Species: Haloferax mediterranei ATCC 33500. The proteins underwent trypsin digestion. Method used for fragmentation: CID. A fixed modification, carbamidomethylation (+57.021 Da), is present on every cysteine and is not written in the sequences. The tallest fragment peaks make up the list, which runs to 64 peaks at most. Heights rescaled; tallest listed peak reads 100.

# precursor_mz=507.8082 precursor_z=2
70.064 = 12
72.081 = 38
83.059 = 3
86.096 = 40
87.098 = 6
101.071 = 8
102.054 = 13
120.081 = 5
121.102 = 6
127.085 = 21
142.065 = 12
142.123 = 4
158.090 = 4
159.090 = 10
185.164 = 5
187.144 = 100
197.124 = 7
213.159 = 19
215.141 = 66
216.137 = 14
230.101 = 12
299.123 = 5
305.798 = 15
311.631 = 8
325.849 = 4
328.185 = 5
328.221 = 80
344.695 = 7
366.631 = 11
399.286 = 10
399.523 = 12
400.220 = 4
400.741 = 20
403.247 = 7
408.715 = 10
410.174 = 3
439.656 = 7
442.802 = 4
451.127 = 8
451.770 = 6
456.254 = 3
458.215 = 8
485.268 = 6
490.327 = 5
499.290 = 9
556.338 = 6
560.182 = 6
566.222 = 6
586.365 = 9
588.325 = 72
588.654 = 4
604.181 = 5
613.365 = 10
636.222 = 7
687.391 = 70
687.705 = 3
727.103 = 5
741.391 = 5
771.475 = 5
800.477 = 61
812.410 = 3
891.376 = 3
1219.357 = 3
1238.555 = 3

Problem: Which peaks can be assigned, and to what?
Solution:
mz,ion
187.144,a2
328.221,b3
588.325,y4
687.391,y5
215.141,b2
800.477,y6
86.096,immonium L/I
72.081,immonium V
400.741,y6²⁺
213.159,internal IV
613.365,b5
159.090,immonium W
499.290,parent-NH3²⁺
87.098,immonium L/I+i
185.164,internal IV-CO
158.090,y1-NH3

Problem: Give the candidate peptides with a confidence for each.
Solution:
1. TLIVWNIR, very strong, 98%